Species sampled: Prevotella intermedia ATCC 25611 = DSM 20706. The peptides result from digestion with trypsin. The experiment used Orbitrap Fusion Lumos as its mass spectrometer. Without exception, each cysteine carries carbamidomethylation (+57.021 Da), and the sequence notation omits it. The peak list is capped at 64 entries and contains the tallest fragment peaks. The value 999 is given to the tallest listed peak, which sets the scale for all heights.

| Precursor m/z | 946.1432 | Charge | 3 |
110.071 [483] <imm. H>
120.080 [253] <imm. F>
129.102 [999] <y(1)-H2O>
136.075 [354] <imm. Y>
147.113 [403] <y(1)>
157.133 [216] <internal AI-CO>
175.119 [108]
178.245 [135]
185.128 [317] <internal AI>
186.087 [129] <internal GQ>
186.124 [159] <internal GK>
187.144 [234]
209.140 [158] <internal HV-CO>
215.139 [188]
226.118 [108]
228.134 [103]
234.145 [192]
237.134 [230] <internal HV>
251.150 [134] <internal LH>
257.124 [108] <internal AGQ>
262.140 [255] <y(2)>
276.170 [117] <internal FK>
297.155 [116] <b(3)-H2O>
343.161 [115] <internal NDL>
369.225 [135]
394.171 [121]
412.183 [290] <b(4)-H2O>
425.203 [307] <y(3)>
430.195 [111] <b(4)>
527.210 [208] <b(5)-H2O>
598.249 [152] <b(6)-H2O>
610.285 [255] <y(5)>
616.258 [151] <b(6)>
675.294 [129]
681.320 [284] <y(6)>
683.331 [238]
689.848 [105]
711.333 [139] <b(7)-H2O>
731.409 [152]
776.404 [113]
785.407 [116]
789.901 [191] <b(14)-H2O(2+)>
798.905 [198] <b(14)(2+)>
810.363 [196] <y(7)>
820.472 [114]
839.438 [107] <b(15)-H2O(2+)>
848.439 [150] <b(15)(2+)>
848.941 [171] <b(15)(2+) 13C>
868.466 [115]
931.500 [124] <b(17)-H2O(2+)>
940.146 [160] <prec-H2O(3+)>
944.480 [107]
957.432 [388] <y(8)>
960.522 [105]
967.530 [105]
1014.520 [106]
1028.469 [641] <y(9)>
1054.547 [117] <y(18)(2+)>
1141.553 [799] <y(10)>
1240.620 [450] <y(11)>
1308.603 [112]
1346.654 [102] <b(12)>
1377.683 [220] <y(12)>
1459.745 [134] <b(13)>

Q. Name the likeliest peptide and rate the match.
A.
1. EGKDDAIFKNDLLHVIAFEAGQYDK (0.99)

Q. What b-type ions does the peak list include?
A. b4, b6, b12, b13, b14 and b15.

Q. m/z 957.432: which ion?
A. m/z 957.432 is y(8): the last 8 residues (FEAGQYDK), charge 1+.

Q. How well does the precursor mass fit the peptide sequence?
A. The error is -0.1 ppm, given a calculated m/z of 946.1433.

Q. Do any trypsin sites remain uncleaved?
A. 2, on the C-terminal side of K3 and K9.